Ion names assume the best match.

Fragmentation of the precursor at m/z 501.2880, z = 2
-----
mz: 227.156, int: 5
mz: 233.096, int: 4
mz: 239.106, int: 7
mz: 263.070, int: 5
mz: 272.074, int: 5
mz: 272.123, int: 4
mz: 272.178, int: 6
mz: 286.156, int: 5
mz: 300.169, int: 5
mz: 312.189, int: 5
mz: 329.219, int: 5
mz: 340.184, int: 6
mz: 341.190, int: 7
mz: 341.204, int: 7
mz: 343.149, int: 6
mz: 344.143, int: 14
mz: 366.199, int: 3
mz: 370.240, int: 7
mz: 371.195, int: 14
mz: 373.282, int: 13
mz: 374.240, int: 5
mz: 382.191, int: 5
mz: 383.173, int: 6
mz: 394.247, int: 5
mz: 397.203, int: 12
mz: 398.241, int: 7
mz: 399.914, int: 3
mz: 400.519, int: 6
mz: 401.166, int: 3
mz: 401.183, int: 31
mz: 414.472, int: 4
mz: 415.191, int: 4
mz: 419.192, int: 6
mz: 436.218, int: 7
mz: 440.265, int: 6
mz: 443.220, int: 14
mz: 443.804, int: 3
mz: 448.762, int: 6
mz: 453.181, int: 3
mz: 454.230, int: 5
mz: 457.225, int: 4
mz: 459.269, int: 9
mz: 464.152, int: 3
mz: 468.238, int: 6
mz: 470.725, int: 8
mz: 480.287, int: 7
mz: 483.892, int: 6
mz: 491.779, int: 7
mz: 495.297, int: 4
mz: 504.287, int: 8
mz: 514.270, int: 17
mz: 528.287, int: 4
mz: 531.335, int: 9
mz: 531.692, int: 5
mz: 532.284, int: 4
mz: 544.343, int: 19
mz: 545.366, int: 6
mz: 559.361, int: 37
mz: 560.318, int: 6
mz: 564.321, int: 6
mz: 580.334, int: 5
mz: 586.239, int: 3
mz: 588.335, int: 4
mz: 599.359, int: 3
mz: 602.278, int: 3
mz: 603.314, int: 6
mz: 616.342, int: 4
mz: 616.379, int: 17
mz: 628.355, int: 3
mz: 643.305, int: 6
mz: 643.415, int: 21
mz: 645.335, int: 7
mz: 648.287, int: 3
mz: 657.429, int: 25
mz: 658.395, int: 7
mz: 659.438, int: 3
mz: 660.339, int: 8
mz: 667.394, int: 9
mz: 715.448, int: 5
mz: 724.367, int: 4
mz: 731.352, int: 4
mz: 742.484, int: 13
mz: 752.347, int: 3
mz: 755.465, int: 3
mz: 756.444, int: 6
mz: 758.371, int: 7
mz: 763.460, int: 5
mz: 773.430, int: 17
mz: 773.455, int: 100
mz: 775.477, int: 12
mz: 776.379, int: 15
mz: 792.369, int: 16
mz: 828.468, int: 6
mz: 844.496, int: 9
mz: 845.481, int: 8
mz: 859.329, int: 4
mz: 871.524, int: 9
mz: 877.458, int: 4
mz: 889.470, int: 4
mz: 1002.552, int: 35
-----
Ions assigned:
y3 +LLK	373.28
y4 +W	559.36
y6 +DV	773.46
b3 +DLD	344.14
b4 +V	443.22
b6-H2O	724.37
int. DVW	401.18
int. LDVW	514.27
Top candidate: DLDVWLLK [90%]
Formula: C48H76N10O13
Theoretical neutral mass: 1000.5593 Da
Precursor mass error: +2.1 ppm
Intensity explained: 26%
Bond coverage: 4 of 7
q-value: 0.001
Protein's organism: Brucella abortus

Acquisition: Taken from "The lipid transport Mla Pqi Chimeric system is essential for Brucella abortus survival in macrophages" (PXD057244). The sample comes from Brucella abortus. Experimental condition: material: cell lysate; extract: Strep-tag affinity pull-down of MpcA (MagStrep XT beads). Digestion protease: trypsin. The instrument used was timsTOF Pro.